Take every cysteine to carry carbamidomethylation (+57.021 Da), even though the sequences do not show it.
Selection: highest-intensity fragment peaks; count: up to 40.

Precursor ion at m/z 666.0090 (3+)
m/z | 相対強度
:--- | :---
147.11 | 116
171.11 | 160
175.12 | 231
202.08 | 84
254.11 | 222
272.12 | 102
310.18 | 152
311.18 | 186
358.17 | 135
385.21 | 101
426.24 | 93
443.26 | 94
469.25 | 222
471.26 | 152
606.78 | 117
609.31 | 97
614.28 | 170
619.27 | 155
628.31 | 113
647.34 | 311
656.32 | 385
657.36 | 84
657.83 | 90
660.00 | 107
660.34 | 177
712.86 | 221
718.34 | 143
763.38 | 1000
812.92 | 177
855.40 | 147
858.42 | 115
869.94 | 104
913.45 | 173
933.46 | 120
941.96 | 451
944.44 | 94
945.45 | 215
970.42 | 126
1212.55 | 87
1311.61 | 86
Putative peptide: IGSNVTIVNKDHVEEADR, probability 0.99
Mods: none | Bond coverage: 13 of 17 | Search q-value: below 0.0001 | Measured neutral mass: 1995.005 Da
Assignments: b2 at 171.11, y1 at 175.12, internal SN at 202.08, internal NKD at 358.17, a5 at 443.26, b5 at 471.26, y10++ at 606.78, y16+++ at 609.31, y5 at 619.27, y17+++ at 628.31, y11++ at 656.32, p-H2O+++ at 660.00, p-NH3+++ at 660.34, y12++ at 712.86, y6 at 718.34, y13++ at 763.38, y14++ at 812.92, y7 at 855.40, y15++ at 869.94, y16++ at 913.45, y17-NH3++ at 933.46, y17++ at 941.96, y8 at 970.42, y10 at 1212.55

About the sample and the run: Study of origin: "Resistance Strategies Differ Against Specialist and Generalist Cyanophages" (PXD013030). Recorded for this sample: organism: Synechococcus; treatment: uninfected. Digested with trypsin. Fragmentation: HCD; instrument: Q Exactive.